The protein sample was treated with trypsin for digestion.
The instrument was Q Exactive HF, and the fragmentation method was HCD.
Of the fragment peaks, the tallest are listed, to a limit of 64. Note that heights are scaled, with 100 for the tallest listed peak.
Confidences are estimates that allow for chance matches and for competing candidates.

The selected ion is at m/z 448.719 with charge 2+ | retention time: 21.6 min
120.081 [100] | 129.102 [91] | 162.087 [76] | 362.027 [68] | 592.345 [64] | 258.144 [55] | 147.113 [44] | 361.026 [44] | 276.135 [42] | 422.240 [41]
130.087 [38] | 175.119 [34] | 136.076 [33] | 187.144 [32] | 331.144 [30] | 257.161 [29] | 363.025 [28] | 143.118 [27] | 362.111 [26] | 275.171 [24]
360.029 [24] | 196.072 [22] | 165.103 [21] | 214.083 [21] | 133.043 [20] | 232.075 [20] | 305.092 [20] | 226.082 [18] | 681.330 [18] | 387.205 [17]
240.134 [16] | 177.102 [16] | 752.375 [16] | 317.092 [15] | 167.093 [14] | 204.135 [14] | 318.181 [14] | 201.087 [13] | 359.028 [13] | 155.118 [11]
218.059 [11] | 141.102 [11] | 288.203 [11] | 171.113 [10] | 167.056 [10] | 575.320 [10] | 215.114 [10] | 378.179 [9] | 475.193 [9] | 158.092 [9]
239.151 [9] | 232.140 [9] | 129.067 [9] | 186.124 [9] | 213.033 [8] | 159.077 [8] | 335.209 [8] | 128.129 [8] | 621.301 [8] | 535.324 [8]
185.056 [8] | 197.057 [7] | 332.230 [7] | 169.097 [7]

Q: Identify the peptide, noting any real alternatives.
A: (cam)-SC(cam)GLFQK (0.85)

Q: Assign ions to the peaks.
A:
y1: 147.113
y2: 275.171
y3: 422.240
y4: 535.324
y5: 592.345
y6: 752.375
b2: 305.092
b3: 362.111
b4: 475.193
y1-18: 129.102
y1-17: 130.087
y2-18: 257.161
y2-17: 258.144
y5-17: 575.320
int. GLF: 318.181
int. C(cam)GL: 331.144
Imm-F: 120.081
Imm-C(cam): 133.043

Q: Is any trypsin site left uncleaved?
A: No missed cleavages.

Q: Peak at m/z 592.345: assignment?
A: m/z 592.345 is due to y5, that is, the last 5 residues (GLFQK), charge 1+.

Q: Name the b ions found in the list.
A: b2, b3 and b4.

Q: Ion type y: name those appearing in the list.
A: y1, y2, y3, y4, y5 and y6.